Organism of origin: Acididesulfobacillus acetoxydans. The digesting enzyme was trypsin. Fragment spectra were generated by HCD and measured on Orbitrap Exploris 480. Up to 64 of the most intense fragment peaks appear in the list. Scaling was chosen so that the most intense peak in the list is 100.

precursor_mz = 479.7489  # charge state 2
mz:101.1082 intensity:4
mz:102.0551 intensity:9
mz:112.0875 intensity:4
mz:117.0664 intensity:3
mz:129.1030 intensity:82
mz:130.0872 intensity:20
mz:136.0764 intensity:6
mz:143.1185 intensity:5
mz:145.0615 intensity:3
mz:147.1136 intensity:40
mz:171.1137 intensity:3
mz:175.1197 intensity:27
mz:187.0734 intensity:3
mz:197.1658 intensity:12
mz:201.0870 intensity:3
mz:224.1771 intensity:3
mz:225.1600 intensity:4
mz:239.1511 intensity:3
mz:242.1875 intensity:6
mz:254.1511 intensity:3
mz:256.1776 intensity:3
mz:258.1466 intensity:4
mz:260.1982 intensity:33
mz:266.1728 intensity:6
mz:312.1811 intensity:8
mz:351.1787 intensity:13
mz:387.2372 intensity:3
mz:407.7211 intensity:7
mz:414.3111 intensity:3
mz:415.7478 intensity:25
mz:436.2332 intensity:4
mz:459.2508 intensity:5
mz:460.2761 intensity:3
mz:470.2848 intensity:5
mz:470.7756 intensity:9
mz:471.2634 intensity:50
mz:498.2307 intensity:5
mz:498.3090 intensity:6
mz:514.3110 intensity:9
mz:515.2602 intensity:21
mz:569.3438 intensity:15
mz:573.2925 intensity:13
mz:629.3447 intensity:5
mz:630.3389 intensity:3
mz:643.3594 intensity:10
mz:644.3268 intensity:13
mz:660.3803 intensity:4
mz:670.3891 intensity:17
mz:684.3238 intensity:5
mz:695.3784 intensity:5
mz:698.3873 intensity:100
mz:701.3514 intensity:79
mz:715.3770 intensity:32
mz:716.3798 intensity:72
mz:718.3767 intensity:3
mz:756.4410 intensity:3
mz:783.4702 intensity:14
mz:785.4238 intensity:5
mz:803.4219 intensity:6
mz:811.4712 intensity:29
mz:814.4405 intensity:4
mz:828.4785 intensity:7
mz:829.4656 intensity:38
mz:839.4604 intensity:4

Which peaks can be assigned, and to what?
* 175.12 = y1 +R
* 312.18 = y2 +H
* 459.25 = y3 +F
* 573.29 = y4 +N
* 644.33 = y5 +A
* 701.35 = y6 +G
* 351.18 = y6++
* 814.44 = y7 +I
* 407.72 = y7++
* 436.23 = y8++ +G
* 145.06 = b2 +SG
* 258.15 = b3 +I
* 684.32 = y6-NH3
* 117.07 = a2
* 112.09 = R-NH3 immonium

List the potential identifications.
{"SGIGANFHR": "almost certain"}

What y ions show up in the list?
y1, y2, y3, y4, y5, y6, y7 and y8.

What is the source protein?
Aldehyde oxidase and xanthine dehydrogenase, a/b hammerhead domain protein (DEACI_0286, A0A8S0WR06), residues 160 to 168.